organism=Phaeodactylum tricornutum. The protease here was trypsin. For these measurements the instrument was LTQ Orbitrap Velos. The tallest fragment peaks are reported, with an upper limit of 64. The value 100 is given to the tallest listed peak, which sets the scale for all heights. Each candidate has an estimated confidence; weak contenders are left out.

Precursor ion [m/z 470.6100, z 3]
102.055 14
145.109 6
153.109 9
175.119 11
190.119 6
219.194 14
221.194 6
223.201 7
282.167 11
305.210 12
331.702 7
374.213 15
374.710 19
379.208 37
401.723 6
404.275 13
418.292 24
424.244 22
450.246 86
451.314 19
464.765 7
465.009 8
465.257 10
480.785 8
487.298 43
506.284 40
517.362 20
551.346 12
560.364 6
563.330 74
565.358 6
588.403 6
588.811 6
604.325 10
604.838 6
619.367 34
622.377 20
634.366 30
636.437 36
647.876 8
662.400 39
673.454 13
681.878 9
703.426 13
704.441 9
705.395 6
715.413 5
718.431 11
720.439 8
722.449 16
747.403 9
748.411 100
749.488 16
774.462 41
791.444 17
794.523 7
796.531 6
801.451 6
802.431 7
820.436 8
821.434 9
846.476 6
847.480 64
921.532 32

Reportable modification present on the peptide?
Yes. Present: an iTRAQ 8-plex tag on the N-terminus.

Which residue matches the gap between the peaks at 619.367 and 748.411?
The separation is 129.044, consistent with glutamate (E) at residue mass 129.043.

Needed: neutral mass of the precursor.
1408.808 Da, obtained as 3 × (m/z − 1.00728).

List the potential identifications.
(+304.21)-SGGLEVLAGFR
Match confidence: firm

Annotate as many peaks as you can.
102.055 is Imm-E, 175.119 is y1, 282.167 is y5++, 305.210 is tag ion, 331.702 is y6++, 379.208 is y3, 450.246 is y4, 506.284 is b3, 563.330 is y5, 619.367 is b4, 662.400 is y6, 748.411 is b5, 791.444 is y7, 847.480 is b6

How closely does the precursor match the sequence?
A theoretical m/z of 470.6066 puts the error at +7.1 ppm.